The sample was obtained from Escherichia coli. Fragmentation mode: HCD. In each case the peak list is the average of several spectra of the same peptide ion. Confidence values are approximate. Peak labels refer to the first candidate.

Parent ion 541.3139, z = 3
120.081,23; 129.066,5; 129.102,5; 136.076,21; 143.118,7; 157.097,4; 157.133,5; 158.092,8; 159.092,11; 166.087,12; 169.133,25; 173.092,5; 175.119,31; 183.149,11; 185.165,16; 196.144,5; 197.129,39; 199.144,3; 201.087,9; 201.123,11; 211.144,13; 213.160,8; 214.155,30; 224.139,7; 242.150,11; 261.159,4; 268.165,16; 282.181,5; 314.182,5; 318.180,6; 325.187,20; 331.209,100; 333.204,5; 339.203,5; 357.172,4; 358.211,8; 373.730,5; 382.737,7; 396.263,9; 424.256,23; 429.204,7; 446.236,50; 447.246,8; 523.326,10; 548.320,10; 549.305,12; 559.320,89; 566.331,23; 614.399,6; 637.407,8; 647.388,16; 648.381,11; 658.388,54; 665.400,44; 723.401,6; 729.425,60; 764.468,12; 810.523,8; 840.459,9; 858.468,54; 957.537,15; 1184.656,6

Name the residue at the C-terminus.
Arginine (R).

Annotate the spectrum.
129.066 is int(AG), 129.102 is int(GV-CO), 157.097 is int(GV), 158.092 is y1-NH3, 169.133 is int(PV-CO), 173.092 is int(EA-CO), 175.119 is y1, 183.149 is int(LP-CO), 185.165 is int(VI-CO), 197.129 is int(PV), 199.144 is int(VV), 201.087 is int(EA), 211.144 is int(LP), 213.160 is int(VI), 214.155 is a2, 224.139 is b2-H2O, 242.150 is b2, 268.165 is int(PVA), 314.182 is y3-NH3, 325.187 is int(PVAG), 331.209 is y3, 339.203 is b3, 424.256 is int(PVAGV), 446.236 is y4, 447.246 is y4 13C, 523.326 is int(PVAGVV), 548.320 is b6-H2O, 549.305 is b6-NH3, 559.320 is y5, 566.331 is b6, 637.407 is a7, 647.388 is b7-H2O, 648.381 is b7-H2O 13C, 658.388 is y6, 665.400 is b7, 729.425 is y7, 764.468 is b8, 840.459 is y8-H2O, 858.468 is y8, 957.537 is y9, 1184.656 is y12

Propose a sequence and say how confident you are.
QLPVAGVVEAVIDGVR - 99%

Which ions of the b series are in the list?
b2, b3, b6, b7 and b8.

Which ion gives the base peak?
The m/z 331.209 peak is y3, meaning the last 3 residues (GVR), charge 1+.

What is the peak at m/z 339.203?
m/z 339.203 = b3; the first 3 residues (QLP), charge 1+.